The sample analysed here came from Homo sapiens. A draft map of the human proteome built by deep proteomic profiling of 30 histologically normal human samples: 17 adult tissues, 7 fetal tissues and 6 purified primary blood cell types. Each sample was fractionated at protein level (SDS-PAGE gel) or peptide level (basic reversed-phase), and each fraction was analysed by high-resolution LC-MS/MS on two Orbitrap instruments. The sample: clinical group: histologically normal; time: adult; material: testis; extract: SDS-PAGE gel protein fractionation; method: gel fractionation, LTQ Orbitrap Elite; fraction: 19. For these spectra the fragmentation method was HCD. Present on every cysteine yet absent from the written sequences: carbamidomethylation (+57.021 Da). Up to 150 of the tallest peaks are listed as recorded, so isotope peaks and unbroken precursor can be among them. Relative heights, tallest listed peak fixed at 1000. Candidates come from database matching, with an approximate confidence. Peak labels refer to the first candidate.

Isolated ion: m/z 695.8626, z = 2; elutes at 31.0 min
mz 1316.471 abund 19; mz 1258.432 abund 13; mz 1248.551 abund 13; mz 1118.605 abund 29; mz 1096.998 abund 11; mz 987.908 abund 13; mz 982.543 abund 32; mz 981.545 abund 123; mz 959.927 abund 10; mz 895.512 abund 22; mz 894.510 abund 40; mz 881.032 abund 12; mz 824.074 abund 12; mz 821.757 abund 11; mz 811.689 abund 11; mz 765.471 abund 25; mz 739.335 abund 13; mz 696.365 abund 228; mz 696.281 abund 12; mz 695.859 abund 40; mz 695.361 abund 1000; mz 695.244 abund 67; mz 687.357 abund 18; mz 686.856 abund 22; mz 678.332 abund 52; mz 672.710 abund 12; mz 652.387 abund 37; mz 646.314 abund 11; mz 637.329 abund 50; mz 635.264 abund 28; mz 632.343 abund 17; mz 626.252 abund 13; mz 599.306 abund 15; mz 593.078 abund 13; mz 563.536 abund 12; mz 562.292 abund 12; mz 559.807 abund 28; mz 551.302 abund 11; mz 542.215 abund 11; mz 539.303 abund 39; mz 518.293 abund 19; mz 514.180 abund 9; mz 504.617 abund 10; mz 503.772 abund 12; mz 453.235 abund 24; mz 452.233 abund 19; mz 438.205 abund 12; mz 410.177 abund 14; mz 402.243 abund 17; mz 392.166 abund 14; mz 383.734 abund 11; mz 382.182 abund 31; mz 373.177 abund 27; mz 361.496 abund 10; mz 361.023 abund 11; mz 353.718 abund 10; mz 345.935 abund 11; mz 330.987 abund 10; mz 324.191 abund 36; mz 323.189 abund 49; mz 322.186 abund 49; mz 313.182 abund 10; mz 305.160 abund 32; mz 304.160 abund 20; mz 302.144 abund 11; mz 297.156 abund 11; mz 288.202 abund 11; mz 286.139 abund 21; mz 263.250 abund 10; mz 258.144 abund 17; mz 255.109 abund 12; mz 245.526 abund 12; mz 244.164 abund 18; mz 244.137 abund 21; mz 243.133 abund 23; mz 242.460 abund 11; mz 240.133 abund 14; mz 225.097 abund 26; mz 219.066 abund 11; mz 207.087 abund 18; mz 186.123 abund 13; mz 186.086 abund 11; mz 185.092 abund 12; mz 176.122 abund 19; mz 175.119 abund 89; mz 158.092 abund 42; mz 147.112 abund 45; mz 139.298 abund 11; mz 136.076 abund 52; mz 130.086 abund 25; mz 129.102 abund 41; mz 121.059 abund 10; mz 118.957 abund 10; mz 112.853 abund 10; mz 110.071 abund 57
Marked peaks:
110.071,immonium H
158.092,a3
175.119,y1
176.122,y1 iso1
186.086,b3
255.109,b4-H2O
288.202,y2
382.182,a5
392.166,b5-H2O
402.243,y3
410.177,b5
539.303,y4
559.807,y9++
626.252,b7
652.387,y5
686.856,p-H2O++
687.357,p-H2O++ iso1
695.859,p++
739.335,b8
765.471,y6
894.510,y7
895.512,y7 iso1
981.545,y8
982.543,y8 iso1
1118.605,y9
Leading candidate: GGASHSELIHNLR
Estimated probability: 99%
Other candidates: none
Calculated mass: 1389.7113 Da; Error: -0.5 ppm; Explained intensity: 24%; Backbone bonds with an ion: 10 of 12; Organism: Homo sapiens; Observed mass: 1389.711 Da; Order taken from the database: G1-A3